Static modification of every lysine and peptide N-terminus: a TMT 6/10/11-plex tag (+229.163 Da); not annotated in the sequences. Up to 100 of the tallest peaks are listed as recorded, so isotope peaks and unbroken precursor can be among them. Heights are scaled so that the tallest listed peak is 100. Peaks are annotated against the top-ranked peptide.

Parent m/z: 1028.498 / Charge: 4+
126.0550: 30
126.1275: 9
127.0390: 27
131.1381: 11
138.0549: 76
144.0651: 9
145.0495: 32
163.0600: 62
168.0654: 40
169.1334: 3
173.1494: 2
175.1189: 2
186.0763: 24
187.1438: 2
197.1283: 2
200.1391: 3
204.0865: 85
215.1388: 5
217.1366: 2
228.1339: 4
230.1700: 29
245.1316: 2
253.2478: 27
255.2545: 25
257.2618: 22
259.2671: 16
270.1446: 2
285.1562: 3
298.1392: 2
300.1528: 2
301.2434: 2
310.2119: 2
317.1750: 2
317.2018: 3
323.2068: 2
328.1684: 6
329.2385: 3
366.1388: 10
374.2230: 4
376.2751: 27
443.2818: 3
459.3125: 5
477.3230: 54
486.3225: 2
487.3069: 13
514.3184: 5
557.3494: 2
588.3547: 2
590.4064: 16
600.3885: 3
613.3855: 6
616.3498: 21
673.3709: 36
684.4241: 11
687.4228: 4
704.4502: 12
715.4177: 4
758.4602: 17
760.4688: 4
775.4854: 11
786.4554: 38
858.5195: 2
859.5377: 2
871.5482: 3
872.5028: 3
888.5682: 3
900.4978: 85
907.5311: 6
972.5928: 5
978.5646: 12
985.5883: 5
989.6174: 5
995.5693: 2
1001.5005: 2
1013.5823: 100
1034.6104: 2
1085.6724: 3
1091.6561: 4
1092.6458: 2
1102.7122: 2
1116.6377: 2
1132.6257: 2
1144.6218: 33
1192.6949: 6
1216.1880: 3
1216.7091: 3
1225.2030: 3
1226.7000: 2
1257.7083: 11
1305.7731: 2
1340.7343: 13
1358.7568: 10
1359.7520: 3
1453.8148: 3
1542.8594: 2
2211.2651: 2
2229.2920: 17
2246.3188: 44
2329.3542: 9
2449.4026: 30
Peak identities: 376.28 = y_1 +K, 477.32 = y_2 +T, 590.41 = y_3 +I, 704.45 = y_4 +N, 775.49 = y_5 +A, 888.57 = y_6 +L, 989.62 = y_7 +T, 1102.71 = y_8 +L, 317.20 = b_1 +S, 374.22 = b_2 +G, 487.31 = b_3 +L, 616.35 = b_4 +E, 673.37 = b_5 +G, 786.46 = b_6 +L, 900.50 = b_7 +N, 1013.58 = b_8 +L, 1144.62 = b_9 +M, 1257.71 = b_10 +L, 1358.76 = b_11 +T, 687.42 = y_4-NH3, 758.46 = y_5-NH3, 871.55 = y_6-NH3, 972.59 = y_7-NH3, 1085.67 = y_8-NH3, 1216.71 = y_9-NH3, 995.57 = b_8-H2O, 1340.73 = b_11-H2O, 1453.81 = b_12-H2O, 459.31 = a_3, 588.35 = a_4, 872.50 = a_7, 985.59 = a_8, 138.05 = HexNAc fragment, 144.07 = HexNAc fragment, 168.07 = HexNAc-2H2O, 186.08 = HexNAc-H2O, 204.09 = HexNAc, 366.14 = HexHexNAc, 1225.20 = Y1^2+, 2246.32 = Y0, 2449.40 = Y1, 187.14 = internal LT-CO, 197.13 = internal LT-H2O, 200.14 = internal LN-CO, 215.14 = internal LT, 217.14 = internal LM-CO, 228.13 = internal LN, 245.13 = internal LM, 285.16 = internal GLN, 300.15 = internal GLE, 230.17 = intact tag, 126.13 = reporter, 131.14 = reporter, 1359.75 = b_11 13C
Call: SGLEGLNLMLTLAN[Glycan:HexNAc2Hex9]ITK
Estimated probability: 0.90
Precursor neutral mass: 4109.963 Da | Order not shown by the fragments: none

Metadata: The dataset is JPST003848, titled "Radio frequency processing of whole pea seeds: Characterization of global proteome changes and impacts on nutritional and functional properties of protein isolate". The sample is from Lathyrus oleraceus subsp. oleraceus. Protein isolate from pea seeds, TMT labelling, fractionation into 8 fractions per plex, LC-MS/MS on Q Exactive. Protease used: trypsin. Spectrometer: Q Exactive.